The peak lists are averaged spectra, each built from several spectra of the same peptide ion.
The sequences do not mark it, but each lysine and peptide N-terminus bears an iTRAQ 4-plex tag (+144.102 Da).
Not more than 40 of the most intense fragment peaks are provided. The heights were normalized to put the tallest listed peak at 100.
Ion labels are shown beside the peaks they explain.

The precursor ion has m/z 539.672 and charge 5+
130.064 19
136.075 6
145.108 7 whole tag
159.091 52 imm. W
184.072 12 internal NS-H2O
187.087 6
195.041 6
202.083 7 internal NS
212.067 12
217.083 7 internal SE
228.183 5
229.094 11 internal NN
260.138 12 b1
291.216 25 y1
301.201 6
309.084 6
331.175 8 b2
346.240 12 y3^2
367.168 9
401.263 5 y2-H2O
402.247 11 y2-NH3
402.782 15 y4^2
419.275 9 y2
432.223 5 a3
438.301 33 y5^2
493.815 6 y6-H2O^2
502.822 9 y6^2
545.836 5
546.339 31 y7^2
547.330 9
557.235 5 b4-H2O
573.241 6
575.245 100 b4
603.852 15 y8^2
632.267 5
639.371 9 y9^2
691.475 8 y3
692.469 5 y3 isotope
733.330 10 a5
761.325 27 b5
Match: DAEDWLNNNSNADSEALKQK
Probability: 0.99
Modifications: only the fixed ones | Monoisotopic mass: 2693.3258 Da | Share of listed intensity explained: 82% | Backbone bonds with an ion: 13 of 19 | Stretches of unproven order: E3-D4, L6-N11

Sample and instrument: The sample was taken from Plasmodium falciparum. Fragmentation was carried out by HCD.